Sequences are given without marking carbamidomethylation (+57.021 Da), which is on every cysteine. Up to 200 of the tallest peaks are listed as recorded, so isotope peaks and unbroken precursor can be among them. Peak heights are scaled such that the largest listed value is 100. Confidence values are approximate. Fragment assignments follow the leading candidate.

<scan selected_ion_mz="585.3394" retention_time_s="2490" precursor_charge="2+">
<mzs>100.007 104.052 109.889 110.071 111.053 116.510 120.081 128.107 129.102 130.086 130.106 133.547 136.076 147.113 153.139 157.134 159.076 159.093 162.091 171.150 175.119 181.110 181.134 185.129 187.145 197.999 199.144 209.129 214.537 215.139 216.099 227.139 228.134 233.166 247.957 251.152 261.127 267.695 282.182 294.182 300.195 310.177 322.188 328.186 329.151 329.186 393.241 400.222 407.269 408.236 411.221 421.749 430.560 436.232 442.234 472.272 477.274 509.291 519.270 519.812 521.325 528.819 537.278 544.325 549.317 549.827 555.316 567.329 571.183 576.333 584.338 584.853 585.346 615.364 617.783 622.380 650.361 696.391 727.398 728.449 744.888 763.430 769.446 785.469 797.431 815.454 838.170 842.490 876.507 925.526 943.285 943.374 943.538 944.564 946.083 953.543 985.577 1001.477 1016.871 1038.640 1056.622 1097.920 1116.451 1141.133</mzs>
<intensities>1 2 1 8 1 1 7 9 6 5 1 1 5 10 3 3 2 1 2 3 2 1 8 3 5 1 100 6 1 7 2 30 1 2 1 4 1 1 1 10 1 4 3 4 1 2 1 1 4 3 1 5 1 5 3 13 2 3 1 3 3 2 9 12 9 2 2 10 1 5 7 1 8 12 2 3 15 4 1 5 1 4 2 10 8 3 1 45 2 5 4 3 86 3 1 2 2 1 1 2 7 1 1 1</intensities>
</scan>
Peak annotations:
  199.144 a2
  943.538 y9
  842.490 y8
  227.139 b2
  472.272 y9^2
  615.364 y5
  544.325 y4
  294.182 y2
  785.469 y7
  147.113 y1
  110.071 H immonium
  1056.622 y10
  120.081 F immonium
  215.139 int(LT)
  129.102 y1-H2O
  209.129 b2-H2O
  925.526 y9-H2O
  421.749 y8^2
  576.333 precursor-H2O^2
  728.449 y6
  130.086 y1-NH3
  187.145 int(LT-CO)
  328.186 b3
  407.269 y3
  310.177 b3-H2O
  251.152 int(HL)
  157.134 int(IA-CO)
  185.129 int(IA)
  519.812 y10-H2O^2
  322.188 int(IAH)
  442.234 b5
  329.186 b3+i
  555.316 b6
  528.819 y10^2
  159.076 int(TG)
  216.099 int(TGG)
  300.195 a3
  228.134 int(GGI)
  130.106 y1-H2O+i
  393.241 y7^2
Candidate: [+42.0106]-ALTGGIAHLFK
Certainty: confident, 99%
PTMs: acetylation on the N-terminus
Chemical formula: C55H88N14O14
Monoisotopic mass: 1168.6604 Da
Precursor mass error: +3.2 ppm
Protein: Dihydrolipoyl dehydrogenase, mitochondrial (DLD, P09622)
Position in protein: 133-143
Residues whose order the peaks leave open: none

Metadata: The biological source of the sample is Homo sapiens. Proteolysis: trypsin. These are HCD spectra.